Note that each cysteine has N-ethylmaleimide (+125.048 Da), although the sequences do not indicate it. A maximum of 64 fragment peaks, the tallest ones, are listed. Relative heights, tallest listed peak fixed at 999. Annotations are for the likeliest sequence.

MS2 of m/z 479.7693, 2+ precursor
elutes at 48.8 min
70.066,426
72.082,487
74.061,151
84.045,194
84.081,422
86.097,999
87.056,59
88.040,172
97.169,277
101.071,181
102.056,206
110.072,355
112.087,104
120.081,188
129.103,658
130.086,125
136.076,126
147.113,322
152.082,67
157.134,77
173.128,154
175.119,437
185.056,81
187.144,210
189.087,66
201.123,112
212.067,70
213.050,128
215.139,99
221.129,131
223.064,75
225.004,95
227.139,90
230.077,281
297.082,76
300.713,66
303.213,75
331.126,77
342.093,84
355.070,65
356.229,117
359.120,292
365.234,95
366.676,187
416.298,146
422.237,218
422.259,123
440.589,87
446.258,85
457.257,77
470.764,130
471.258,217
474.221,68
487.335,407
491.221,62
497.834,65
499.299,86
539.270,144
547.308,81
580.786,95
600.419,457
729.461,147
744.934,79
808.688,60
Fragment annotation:
- 175.119: y1 +R
- 303.213: y2 +K
- 416.298: y3 +L
- 487.335: y4 +A
- 600.419: y5 +L
- 300.713: y5++
- 729.461: y6 +E
- 365.234: y6++
- 422.259: y7++ +N
- 230.077: b2 +DN
- 359.120: b3 +E
- 356.229: y6-H2O++
- 212.067: b2-H2O
- 213.050: b2-NH3
- 342.093: b3-NH3
- 88.040: a1
- 331.126: a3
- 470.764: parent-H2O++
- 471.258: parent-NH3++
- 84.045: imm(E-H2O)
- 84.081: imm(K-NH3)
- 86.097: imm(L/I)
- 87.056: imm(N)
- 102.056: imm(E)
- 112.087: imm(R-NH3)
Assignment: DNELALKR (almost certain, 99%)
Molecular formula: C40H71N13O14; Monoisotopic mass: 957.5243 Da; Mass error: -0.3 ppm; Intensity explained: 47%; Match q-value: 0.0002; Organism: Drosophila melanogaster; Order not shown by the fragments: none

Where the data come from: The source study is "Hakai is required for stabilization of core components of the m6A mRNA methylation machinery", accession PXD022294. The sample was taken from Drosophila melanogaster. The sample: strain: S2R+; material: cells; genotype: control knockdown (lacZ dsRNA). The protease used was trypsin. Tandem mass spectra were obtained on Q Exactive Plus by means of HCD fragmentation.